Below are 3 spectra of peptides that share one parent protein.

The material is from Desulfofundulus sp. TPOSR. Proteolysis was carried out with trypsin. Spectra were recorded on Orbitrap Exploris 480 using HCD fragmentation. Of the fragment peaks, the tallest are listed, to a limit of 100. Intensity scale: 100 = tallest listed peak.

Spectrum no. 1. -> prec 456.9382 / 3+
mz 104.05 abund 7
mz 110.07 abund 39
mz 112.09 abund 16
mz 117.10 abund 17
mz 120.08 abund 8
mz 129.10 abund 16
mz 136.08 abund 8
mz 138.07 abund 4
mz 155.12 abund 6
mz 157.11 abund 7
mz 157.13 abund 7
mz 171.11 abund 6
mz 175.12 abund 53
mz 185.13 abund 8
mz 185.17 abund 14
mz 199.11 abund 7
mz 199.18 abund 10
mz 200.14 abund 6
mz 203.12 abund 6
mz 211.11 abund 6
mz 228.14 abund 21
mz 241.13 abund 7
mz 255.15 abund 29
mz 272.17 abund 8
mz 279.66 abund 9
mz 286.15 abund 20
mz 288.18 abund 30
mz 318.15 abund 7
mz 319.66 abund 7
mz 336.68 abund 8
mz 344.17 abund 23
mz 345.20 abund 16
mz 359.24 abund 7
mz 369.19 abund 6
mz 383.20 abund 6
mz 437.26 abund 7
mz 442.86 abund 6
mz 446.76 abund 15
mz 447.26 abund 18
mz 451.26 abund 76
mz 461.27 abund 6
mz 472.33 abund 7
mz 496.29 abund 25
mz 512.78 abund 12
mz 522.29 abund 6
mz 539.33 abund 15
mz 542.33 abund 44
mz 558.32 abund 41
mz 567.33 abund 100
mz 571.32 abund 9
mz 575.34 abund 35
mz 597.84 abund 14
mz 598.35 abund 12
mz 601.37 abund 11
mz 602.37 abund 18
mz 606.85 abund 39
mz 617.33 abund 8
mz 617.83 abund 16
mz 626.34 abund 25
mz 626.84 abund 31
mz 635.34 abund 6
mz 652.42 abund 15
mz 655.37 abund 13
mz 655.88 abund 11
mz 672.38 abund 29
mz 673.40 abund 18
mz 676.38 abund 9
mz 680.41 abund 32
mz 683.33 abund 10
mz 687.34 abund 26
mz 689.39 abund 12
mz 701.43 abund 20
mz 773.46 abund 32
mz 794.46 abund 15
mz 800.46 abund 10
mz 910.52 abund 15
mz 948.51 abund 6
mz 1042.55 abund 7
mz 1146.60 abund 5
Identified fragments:
| m/z | ion |
|---|---|
| 175.12 | y1 |
| 575.34 | y4 |
| 288.18 | y4^2 |
| 689.39 | y5 |
| 345.20 | y5^2 |
| 437.26 | y7^2 |
| 542.33 | y9^2 |
| 606.85 | y10^2 |
| 286.15 | b2 |
| 383.20 | b3 |
| 496.29 | b4 |
| 567.33 | b5 |
| 680.41 | b6 |
| 794.46 | b7 |
| 597.84 | b10^2 |
| 157.11 | y1-H2O |
| 461.27 | y3-NH3 |
| 558.32 | y4-NH3 |
| 279.66 | y4-NH3^2 |
| 336.68 | y5-NH3^2 |
| 539.33 | a5 |
| 652.42 | a6 |
| 451.26 | prec-NH3^3 |
| 157.13 | LA-CO internal |
| 185.13 | LA internal |
| 112.09 | immonium R-NH3 |
| 120.08 | immonium F |
Putative IDs: {"REPLAINPFRR": "highly likely"}
Probable second peptide in the scan: VQVMHTAEILAR (3+, m/z 456.59): b2 228.14, y3 359.24, y5 601.37, y7 773.46, y8 910.52

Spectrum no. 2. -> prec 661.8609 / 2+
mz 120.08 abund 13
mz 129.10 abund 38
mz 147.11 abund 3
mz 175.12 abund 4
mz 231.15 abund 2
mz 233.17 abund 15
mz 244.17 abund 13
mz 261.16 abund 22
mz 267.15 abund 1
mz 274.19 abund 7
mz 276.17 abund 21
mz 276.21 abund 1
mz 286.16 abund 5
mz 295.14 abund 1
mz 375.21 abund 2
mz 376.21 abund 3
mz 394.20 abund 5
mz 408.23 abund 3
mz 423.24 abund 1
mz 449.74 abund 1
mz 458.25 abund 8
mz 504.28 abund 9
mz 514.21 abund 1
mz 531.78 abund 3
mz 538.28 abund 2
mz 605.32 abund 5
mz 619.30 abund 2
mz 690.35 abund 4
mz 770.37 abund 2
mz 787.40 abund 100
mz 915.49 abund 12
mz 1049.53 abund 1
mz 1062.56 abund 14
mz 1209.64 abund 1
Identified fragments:
| m/z | ion |
|---|---|
| 175.12 | y1 |
| 274.19 | y2 |
| 504.28 | y4 |
| 619.30 | y5 |
| 690.35 | y6 |
| 787.40 | y7 |
| 394.20 | y7^2 |
| 915.49 | y8 |
| 458.25 | y8^2 |
| 1062.56 | y9 |
| 531.78 | y9^2 |
| 1209.64 | y10 |
| 605.32 | y10^2 |
| 261.16 | b2 |
| 408.23 | b3 |
| 1049.53 | b9 |
| 770.37 | y7-NH3 |
| 449.74 | y8-NH3^2 |
| 233.17 | a2 |
| 267.15 | FF-CO internal |
| 276.17 | FK internal |
| 295.14 | FF internal |
| 423.24 | FFK internal |
| 514.21 | PADTE internal |
| 120.08 | immonium F |
Putative IDs: {"LFFKPADTEVR": "almost certain"}

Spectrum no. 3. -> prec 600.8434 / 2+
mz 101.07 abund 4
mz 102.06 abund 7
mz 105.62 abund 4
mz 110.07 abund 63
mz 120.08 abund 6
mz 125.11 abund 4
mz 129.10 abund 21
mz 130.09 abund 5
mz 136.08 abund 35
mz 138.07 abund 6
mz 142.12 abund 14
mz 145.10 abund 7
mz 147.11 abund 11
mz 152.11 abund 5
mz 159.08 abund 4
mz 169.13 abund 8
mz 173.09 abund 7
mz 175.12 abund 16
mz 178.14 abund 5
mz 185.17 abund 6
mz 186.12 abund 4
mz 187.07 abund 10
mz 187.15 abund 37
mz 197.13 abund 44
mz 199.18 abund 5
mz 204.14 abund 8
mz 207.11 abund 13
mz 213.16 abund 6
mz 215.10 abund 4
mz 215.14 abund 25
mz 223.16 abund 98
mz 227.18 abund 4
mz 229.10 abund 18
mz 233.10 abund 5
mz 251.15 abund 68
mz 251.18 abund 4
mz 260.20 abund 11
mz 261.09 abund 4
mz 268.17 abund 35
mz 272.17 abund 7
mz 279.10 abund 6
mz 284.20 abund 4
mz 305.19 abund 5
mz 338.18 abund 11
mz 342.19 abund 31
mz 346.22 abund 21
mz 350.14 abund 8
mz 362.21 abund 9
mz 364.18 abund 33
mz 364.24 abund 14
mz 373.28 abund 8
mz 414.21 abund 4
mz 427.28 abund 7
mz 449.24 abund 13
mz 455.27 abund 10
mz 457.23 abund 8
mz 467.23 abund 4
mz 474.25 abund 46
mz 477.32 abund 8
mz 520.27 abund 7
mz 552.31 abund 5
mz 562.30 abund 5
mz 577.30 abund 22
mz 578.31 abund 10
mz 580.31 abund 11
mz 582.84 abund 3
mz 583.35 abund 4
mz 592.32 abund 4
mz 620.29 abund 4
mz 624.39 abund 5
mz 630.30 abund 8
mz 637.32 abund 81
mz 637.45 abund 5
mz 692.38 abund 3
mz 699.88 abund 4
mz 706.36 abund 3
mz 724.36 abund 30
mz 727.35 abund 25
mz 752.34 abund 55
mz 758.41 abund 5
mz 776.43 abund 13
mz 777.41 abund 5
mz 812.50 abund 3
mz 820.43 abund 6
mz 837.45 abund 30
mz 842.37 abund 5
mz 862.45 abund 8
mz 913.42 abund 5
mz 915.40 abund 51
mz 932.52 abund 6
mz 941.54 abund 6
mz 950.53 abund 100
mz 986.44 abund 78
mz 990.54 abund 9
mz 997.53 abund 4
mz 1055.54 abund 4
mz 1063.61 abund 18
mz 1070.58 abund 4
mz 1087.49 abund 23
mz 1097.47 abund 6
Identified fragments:
| m/z | ion |
|---|---|
| 147.11 | y1 |
| 204.14 | y2 |
| 305.19 | y3 |
| 362.21 | y4 |
| 449.24 | y5 |
| 520.27 | y6 |
| 577.30 | y7 |
| 724.36 | y8 |
| 837.45 | y9 |
| 950.53 | y10 |
| 1063.61 | y11 |
| 251.15 | b2 |
| 364.24 | b3 |
| 477.32 | b4 |
| 624.39 | b5 |
| 129.10 | y1-H2O |
| 130.09 | y1-NH3 |
| 186.12 | y2-H2O |
| 706.36 | y8-H2O |
| 820.43 | y9-NH3 |
| 932.52 | y10-H2O |
| 346.22 | b3-H2O |
| 223.16 | a2 |
| 592.32 | prec-NH3^2 |
| 110.07 | immonium H |
| 120.08 | immonium F |
Putative IDs: {"HILLFGASGTGK": "almost certain"}

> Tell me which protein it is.
DNA helicase HerA, contains HAS-barrel and ATPase domains (SAMN02745219_03189, A0A1M6LMF1, Desulfofundulus thermosubterraneus).

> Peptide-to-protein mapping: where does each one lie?
HILLFGASGTGK (43-54), REPLAINPFRR (103-113), LFFKPADTEVR (320-330).

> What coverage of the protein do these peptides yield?
They account for 34 of the protein's 390 residues (9%).